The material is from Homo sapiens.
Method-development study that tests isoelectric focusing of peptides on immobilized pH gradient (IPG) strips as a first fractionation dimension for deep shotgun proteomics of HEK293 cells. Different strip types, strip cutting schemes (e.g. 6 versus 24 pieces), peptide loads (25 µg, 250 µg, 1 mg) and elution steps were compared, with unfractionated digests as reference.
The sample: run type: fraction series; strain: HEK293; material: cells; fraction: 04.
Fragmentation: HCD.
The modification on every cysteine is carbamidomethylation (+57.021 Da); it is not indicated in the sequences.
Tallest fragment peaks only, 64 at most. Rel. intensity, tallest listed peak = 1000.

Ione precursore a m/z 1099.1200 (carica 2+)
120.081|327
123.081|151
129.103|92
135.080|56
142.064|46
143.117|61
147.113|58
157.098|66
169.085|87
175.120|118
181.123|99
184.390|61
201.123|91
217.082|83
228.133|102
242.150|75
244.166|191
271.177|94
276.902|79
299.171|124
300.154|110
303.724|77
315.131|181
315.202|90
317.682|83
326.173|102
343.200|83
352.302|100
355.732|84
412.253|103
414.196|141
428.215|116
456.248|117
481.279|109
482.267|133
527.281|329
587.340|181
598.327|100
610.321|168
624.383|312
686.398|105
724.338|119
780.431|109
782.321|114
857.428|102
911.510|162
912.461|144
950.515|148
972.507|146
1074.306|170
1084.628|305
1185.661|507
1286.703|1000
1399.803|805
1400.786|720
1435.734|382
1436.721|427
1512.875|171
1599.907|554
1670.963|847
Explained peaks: y(1)+ +K 147.113 | y(2)+ +P 244.166 | y(5)+ +TEI 587.340 | y(6)+ +V 686.398 | y(10)+ 1084.628 | y(11)+ +T 1185.661 | y(12)+ +T 1286.703 | y(13)+ +L 1399.803 | y(14)+ +L 1512.875 | y(15)+ +S 1599.907 | y(16)+ +A 1670.963 | b(3)+ +LDA 300.154 | b(5)+ +AG 428.215 | b(6)+ +V 527.281 | b(7)+ +A 598.327 | b(10)+ +SLL 911.510 | y(1)-H2O+ 129.103 | b(9)-H2O+ 780.431 | a(2)+ 201.123 | int. GV 157.098 | int. AGV 228.133 | int. AAGV 299.171 | int. DAAG 315.131
Likeliest peptide: LDAAGVASLLTTAEVVVTEIPK
P(correct): 99%
Formula: C98H169N23O33; Matched intensity: 53%; Backbone bonds with an ion: 13 of 21; Protein's organism: Homo sapiens; Neutral mass: 2196.225 Da